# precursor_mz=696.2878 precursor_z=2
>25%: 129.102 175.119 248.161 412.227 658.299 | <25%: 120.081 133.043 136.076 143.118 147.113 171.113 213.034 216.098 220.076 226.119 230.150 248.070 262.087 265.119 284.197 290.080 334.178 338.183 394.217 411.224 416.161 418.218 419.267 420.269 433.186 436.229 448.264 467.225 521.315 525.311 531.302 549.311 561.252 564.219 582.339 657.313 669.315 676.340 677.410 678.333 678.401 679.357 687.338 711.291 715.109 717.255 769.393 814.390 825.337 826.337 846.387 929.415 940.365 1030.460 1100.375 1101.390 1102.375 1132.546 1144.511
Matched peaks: no assignments
Ranked matches: no confident match
Precursor neutral mass: 1390.561 Da

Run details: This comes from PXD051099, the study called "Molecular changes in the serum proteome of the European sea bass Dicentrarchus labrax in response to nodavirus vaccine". Material from Dicentrarchus labrax was analysed. Sample details: material: blood serum. Protein digestion was performed with trypsin. Instrument = Orbitrap Exploris 480.